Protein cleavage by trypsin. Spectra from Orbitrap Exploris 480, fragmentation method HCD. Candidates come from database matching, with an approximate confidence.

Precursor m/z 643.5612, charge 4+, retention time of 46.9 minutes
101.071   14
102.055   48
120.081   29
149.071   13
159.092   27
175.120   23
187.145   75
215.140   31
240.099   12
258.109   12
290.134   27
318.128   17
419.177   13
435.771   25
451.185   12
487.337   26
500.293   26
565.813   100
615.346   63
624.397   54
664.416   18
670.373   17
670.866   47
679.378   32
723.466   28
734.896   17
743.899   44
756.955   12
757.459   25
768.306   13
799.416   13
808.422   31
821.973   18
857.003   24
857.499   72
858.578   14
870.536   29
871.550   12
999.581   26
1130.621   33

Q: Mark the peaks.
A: 175.120 y(1), 487.337 y(4), 624.397 y(5), 723.466 y(6), 870.536 y(7), 435.771 y(7)^2, 999.581 y(8), 500.293 y(8)^2, 1130.621 y(9), 565.813 y(9)^2, 615.346 y(10)^2, 679.378 y(11)^2, 743.899 y(12)^2, 808.422 y(13)^2, 318.128 b(2), 419.177 b(3), 768.306 b(6), 670.373 y(11)-18^2, 670.866 y(11)-17^2, 734.896 y(12)-18^2, 799.416 y(13)-18^2, 290.134 a(2), 240.099 EQ-18 internal, 258.109 EQ internal, 451.185 TSFD internal, 101.071 imm. Q, 102.055 imm. E, 120.081 imm. F, 159.092 imm. W

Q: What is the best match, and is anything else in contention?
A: WMTSFDSTEEQVMEFVHAIKR (99%)